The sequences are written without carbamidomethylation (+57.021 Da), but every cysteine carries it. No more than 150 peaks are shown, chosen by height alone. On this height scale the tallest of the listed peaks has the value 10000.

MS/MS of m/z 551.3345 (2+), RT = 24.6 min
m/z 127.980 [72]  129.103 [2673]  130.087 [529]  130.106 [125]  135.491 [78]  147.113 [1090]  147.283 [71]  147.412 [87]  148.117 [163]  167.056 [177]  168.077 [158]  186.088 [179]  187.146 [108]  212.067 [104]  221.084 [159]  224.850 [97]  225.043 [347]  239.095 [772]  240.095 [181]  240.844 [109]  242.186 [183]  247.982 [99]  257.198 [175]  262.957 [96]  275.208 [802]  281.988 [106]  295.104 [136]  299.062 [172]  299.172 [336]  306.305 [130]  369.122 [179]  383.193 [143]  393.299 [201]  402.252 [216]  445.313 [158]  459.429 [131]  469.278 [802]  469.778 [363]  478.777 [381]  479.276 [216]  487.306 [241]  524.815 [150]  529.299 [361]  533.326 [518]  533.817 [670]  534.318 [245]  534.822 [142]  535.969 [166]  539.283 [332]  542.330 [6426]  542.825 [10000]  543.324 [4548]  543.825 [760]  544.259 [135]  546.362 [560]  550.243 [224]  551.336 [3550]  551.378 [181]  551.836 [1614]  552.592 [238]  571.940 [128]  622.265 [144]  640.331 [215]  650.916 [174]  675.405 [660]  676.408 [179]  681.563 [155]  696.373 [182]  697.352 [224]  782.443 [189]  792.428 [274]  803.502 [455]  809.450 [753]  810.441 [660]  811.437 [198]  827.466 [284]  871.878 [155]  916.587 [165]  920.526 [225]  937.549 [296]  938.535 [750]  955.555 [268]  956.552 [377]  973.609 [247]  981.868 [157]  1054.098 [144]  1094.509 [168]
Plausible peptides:
* QGLKETGIKK 0.99
Modifications: none | Molecular formula: C48H88N14O15 | Precursor error: -0.8 ppm | Backbone bonds with an ion: 8 of 9 | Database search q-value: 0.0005 | Order not fixed by the main ion series: G7-I8
Fragment matches:
129.103,y1-H2O
130.087,y1-NH3
130.106,y1-H2O isotope
147.113,y1
148.117,y1 isotope
168.077,b2-H2O
186.088,b2
242.186,LK internal
257.198,y2-H2O
275.208,y2
299.172,b3
402.252,y7++
445.313,y4
469.278,b9-H2O++
469.778,b9-H2O++ isotope
487.306,y9++
539.283,b5-NH3
542.330,precursor-H2O++
542.825,precursor-NH3++
543.324,precursor-NH3++ isotope
543.825,precursor-NH3++ 2nd isotope
546.362,y5
551.336,precursor++
551.836,precursor++ isotope
640.331,b6-NH3
675.405,y6
676.408,y6 isotope
696.373,b7-H2O
697.352,b7-NH3
803.502,y7
809.450,b8-H2O
810.441,b8-NH3
811.437,b8-NH3 isotope
827.466,b8
916.587,y8
937.549,b9-H2O
938.535,b9-NH3
955.555,b9
973.609,y9

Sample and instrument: Sample details: organism: Lactiplantibacillus plantarum; strain: PCM 2675; material: extracellular vesicles; medium: MRS agar. enzyme=trypsin. Spectrometer: Q Exactive HF.